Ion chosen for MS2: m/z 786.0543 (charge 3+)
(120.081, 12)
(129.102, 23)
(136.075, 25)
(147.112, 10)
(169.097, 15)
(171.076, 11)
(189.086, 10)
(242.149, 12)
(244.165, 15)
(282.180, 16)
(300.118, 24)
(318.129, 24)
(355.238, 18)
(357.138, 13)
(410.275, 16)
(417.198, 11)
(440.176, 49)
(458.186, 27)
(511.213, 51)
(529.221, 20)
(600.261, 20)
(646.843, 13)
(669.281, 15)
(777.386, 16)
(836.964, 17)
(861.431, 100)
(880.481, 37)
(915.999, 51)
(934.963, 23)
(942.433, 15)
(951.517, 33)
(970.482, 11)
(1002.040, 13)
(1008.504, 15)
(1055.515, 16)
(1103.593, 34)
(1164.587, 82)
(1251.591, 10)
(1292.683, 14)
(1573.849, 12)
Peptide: TSEVAFPGGVDAAVLYQESC(cam)KK - 90%
Mods: carbamidomethylation on C20 | Formula: C103H162N26O35S | Error: -0.3 ppm | Share of listed intensity explained: 34% | Stretches of unproven order: T1-S2, P7-V14, Y16-K21
Explained peaks:
(120.081, 12) "F immonium"
(129.102, 23) "y1-H2O"
(136.075, 25) "Y immonium"
(147.112, 10) "y1"
(169.097, 15) "none"
(171.076, 11) "b2-H2O"
(189.086, 10) "b2"
(242.149, 12) "internal-AAV"
(244.165, 15) "none"
(282.180, 16) "none"
(300.118, 24) "b3-H2O"
(318.129, 24) "b3"
(355.238, 18) "none"
(357.138, 13) "none"
(410.275, 16) "none"
(417.198, 11) "b4"
(440.176, 49) "none"
(458.186, 27) "none"
(511.213, 51) "none"
(529.221, 20) "none"
(600.261, 20) "none"
(646.843, 13) "none"
(669.281, 15) "none"
(777.386, 16) "none"
(836.964, 17) "none"
(861.431, 100) "y16++"
(880.481, 37) "none"
(915.999, 51) "none"
(934.963, 23) "y17++"
(942.433, 15) "y7"
(951.517, 33) "none"
(970.482, 11) "y18++"
(1002.040, 13) "none"
(1008.504, 15) "none"
(1055.515, 16) "y8"
(1103.593, 34) "none"
(1164.587, 82) "none"
(1251.591, 10) "none"
(1292.683, 14) "none"
(1573.849, 12) "none"

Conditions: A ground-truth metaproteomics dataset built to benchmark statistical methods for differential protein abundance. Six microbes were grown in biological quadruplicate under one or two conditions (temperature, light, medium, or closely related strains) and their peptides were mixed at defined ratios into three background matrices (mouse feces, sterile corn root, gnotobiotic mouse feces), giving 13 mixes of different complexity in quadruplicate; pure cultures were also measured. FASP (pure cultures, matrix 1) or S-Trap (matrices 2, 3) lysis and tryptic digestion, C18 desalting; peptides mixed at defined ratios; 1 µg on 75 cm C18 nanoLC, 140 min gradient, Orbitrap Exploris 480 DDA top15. The enzyme used for digestion was trypsin. Precursors were fragmented using HCD; instrument: Orbitrap Exploris 480.